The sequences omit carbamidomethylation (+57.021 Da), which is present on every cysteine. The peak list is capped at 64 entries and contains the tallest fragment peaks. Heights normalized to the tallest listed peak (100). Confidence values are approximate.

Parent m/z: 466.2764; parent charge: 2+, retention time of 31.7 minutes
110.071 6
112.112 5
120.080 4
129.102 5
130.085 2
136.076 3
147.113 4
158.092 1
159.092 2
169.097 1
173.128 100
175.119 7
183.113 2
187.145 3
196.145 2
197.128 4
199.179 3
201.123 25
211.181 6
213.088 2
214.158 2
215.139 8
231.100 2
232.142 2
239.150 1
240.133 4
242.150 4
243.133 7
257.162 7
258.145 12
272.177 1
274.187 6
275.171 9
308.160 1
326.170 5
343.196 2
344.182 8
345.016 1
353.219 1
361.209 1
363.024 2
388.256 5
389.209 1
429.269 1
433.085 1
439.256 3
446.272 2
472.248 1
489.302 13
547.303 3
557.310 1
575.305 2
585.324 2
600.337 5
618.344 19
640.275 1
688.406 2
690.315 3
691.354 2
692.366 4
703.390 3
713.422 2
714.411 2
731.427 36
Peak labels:
- y1-H2O, 129.102
- y1-NH3, 130.085
- y1, 147.113
- a2, 173.128
- b2-H2O, 183.113
- internal TL-CO, 187.145
- internal TL-H2O, 197.128
- b2, 201.123
- internal TL, 215.139
- internal LQ, 242.150
- internal LE, 243.133
- y2-H2O, 257.162
- y2-NH3, 258.145
- y2, 275.171
- internal LET-H2O, 326.170
- internal TLQ, 343.196
- internal LET, 344.182
- y3, 388.256
- y4, 489.302
- y5-H2O, 600.337
- y5, 618.344
- y6-H2O, 713.422
- y6, 731.427
Best match: SLLETLQK
Match probability: 99%
Precursor error: -0.4 ppm
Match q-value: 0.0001
From protein: Prenylcysteine oxidase 1 (PCYOX1, F1N2K1)
Neutral mass: 930.538 Da

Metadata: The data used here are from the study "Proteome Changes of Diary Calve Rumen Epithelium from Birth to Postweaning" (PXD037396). The specimen is from Bos taurus. Protein digestion was performed with trypsin. The peptide ions were fragmented by HCD; the mass spectrometer was Q Exactive HF.